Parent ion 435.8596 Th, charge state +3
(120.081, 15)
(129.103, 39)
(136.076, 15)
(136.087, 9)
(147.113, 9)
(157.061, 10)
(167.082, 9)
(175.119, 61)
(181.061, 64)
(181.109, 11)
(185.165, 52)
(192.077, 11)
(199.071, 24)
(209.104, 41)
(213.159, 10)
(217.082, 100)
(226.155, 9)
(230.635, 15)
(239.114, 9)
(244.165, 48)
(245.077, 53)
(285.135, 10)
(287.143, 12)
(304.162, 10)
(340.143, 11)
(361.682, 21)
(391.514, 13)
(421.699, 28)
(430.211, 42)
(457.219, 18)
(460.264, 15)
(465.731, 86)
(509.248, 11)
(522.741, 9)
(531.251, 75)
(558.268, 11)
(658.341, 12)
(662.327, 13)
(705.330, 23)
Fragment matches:
217.082  a2
465.731  y7^2+
531.251  y8^2+
175.119  y1
245.077  b2
430.211  y6^2+
209.104  internal-AH
421.699  y6-17^2+
705.330  y5-17
361.682  y5^2+
457.219  y7-17^2+
460.264  y3
120.081  imm(F)
230.635  y3^2+
340.143  internal-MAH
181.109  internal-AH-28
558.268  y4-17
285.135  internal-HF
304.162  y2
522.741  y8-17^2+
Best hit: DEMAHFDRER
How sure: 0.99
Close rivals: nothing close
PTMs: none; Chemical formula: C53H80N18O19S; Calculated mass: 1304.5568 Da; Explained intensity: 63%; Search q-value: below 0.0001; Observed mass: 1304.557 Da; Order not fixed by the main ion series: D1-E2, F6-D7

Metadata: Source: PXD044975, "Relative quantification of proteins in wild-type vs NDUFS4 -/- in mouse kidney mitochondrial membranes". The material is from Mus musculus. The protease used was trypsin. Precursors were fragmented using HCD; instrument: Q Exactive HF.